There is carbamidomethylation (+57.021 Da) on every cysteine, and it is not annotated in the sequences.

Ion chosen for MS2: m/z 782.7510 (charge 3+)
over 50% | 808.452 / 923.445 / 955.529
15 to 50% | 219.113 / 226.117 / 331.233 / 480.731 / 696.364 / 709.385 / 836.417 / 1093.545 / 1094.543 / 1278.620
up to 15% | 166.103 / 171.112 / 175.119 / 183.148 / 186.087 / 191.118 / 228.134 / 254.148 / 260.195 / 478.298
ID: LPQIEQVFIGGAGLSDQDFAIK - 90%
PTMs: none
Calculated monoisotopic mass: 2345.2267 Da
Precursor error: +1.9 ppm
Explained intensity: 91%
From protein: Glutamate synthase [NADPH] large chain (gltB, Q9HUD5)
Protein positions: 138-159
Observed mass: 2345.231 Da
Residues whose order the peaks leave open: L1-Q6, G10-A12, G13-L14, D16-D18, I21-K22
Interpreted peaks:
int IG: 171.112
a2: 183.148
int GGA: 186.087
int FA-CO: 191.118
int FA: 219.113
int PQ: 226.117
int QV: 228.134
y2: 260.195
y3: 331.233
y4: 478.298
y14^2: 696.364
b6: 709.385
b7: 808.452
y7: 836.417
y8: 923.445
b8: 955.529
y10: 1093.545
y10 isotope: 1094.543
y13: 1278.620

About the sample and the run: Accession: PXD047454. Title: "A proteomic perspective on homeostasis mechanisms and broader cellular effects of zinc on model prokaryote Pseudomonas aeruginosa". The sample was prepared from Pseudomonas aeruginosa PAO1. Proteomic study of how zinc availability affects Pseudomonas aeruginosa, comparing cultures grown in M9 minimal medium with or without 14.2 µM added Zn2+. Strain MPAO1 and a cntM knockout unable to make the zinc-complexing metabolite pseudopaline were used, with biological triplicates analysed by both DDA and DIA. Recorded for this sample: material: cells; medium: M9 minimal medium; time: 16 h (mid-log phase). Digested with trypsin. Mass spectrometer used: Q Exactive.